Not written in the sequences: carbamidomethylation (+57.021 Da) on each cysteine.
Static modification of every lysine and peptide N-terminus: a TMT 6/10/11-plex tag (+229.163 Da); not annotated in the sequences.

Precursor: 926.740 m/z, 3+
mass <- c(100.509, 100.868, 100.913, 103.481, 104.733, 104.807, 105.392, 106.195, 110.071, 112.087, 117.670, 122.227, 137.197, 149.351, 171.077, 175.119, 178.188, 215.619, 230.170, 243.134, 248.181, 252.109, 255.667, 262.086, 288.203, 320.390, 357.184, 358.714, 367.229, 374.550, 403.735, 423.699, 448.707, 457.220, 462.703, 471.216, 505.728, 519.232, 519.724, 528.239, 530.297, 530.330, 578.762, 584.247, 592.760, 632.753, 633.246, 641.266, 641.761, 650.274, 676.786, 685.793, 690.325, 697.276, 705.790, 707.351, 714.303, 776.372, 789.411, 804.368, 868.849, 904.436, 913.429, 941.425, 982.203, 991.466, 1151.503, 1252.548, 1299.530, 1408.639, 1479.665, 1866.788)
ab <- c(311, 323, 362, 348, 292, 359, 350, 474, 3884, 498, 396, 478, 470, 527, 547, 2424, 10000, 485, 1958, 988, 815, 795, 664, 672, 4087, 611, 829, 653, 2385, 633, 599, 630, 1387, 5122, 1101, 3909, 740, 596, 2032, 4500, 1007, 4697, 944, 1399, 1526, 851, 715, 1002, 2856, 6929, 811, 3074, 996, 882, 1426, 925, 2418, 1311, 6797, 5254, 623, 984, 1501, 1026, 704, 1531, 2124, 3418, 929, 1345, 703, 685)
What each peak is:
650.274 → b8^2+
789.411 → y7
804.368 → b4
530.330 → y4
528.239 → b6^2+
288.203 → y2
471.216 → b5^2+
110.071 → Imm-H
1252.548 → y11
685.793 → b9^2+
641.761 → b8-NH3^2+
175.119 → y1
714.303 → b10^2+
367.229 → b1
1151.503 → y10
519.724 → b6-NH3^2+
230.170 → whole tag
991.466 → y9
592.760 → b7^2+
913.429 → a5
705.790 → b10-NH3^2+
584.247 → b7-NH3^2+
1408.639 → y13
776.372 → a4
462.703 → b5-NH3^2+
941.425 → b5
530.297 → b2
641.266 → b8-H2O^2+
690.325 → b3
243.134 → int. LE
904.436 → y8
1299.530 → b8
676.786 → b9-H2O^2+
252.109 → int. NH
1479.665 → y14
262.086 → int. TC
519.232 → b6-H2O^2+
112.087 → Imm-R-NH3
Candidates:
- HYCNHNEDAGVTCSDGSDLELR	99%
PTMs: only the fixed ones
Molecular formula: C109[13C]4H173N34[15N]O43S2
Cleavages seen: 18 of 21
Protein match: Scavenger receptor cysteine-rich type 1 protein M130 (CD163, Q86VB7)
Protein positions: 353-374
Organism: Homo sapiens
Precursor neutral mass: 2777.198 Da
Residues the ladder does not order: G16-D18, L19-E20

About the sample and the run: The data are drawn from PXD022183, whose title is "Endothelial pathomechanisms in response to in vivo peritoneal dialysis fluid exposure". Organism(s): Homo sapiens. The digesting enzyme was trypsin. Instrument: Q Exactive, HCD.